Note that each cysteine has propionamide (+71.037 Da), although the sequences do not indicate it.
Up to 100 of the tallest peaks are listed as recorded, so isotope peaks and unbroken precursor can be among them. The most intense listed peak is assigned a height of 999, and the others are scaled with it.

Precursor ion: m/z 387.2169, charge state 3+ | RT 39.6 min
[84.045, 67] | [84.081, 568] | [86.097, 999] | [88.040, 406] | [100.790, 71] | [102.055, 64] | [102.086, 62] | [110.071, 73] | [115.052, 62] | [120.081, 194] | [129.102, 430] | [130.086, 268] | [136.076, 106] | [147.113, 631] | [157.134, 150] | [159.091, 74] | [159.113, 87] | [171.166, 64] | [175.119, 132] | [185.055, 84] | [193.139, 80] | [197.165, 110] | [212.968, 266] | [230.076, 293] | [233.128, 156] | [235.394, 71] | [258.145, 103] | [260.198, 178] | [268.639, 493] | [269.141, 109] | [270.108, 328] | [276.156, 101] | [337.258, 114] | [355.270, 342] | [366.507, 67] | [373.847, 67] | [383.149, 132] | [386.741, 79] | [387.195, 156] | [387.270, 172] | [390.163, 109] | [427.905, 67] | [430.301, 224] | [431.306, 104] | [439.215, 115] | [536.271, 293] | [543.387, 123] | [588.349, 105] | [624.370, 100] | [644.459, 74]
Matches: {"KLLPGDPYEK": "confident, 99%"}
Calculated monoisotopic mass: 1158.6285 Da
Matched intensity: 62%
Cleavages seen: 5 of 9
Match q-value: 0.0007
Peak labels:
84.045	Imm-E-H2O
84.081	Imm-K-NH3
86.097	Imm-L/I
88.040	Imm-D
102.055	Imm-E
129.102	y1-H2O
130.086	y1-NH3
136.076	Imm-Y
147.113	y1
258.145	y2-H2O
268.639	y4^2
269.141	y4^2 iso1
270.108	PGD internal
276.156	y2
337.258	b3-H2O
355.270	b3
390.163	PYE internal
439.215	y3
536.271	y4
624.370	b6

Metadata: The specimen is from Bos taurus. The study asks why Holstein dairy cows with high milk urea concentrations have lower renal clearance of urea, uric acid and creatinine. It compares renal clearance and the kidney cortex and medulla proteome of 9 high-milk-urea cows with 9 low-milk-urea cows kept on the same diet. Proteins were digested with trypsin. Spectra were acquired on Q Exactive HF.